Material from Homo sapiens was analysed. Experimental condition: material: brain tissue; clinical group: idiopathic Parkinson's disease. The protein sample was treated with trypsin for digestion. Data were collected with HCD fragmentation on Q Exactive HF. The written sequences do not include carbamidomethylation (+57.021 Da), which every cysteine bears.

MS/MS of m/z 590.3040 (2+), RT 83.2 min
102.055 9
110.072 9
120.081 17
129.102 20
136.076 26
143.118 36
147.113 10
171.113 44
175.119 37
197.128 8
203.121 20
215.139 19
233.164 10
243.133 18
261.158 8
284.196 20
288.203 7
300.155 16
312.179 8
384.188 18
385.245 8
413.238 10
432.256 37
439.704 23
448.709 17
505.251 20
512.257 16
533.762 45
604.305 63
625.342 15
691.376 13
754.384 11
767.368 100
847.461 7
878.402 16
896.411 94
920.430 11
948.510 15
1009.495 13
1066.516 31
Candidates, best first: {"LGIEYGDKER": "99%"}
Formula: C51H82N14O18; Precursor error: +0.3 ppm; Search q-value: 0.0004; Measured neutral mass: 1178.593 Da
Explained peaks:
102.055 9 imm. E
110.072 9 unassigned
120.081 17 unassigned
129.102 20 unassigned
136.076 26 imm. Y
143.118 36 a2
147.113 10 unassigned
171.113 44 b2
175.119 37 y1
197.128 8 unassigned
203.121 20 unassigned
215.139 19 int. IE-CO
233.164 10 unassigned
243.133 18 int. IE
261.158 8 unassigned
284.196 20 b3
288.203 7 unassigned
300.155 16 int. GIE
312.179 8 unassigned
384.188 18 y6 2+
385.245 8 a4
413.238 10 b4
432.256 37 y3
439.704 23 y7-H2O 2+
448.709 17 y7 2+
505.251 20 y8 2+
512.257 16 unassigned
533.762 45 y9 2+
604.305 63 y5
625.342 15 unassigned
691.376 13 unassigned
754.384 11 unassigned
767.368 100 y6
847.461 7 unassigned
878.402 16 y7-H2O
896.411 94 y7
920.430 11 unassigned
948.510 15 unassigned
1009.495 13 y8
1066.516 31 y9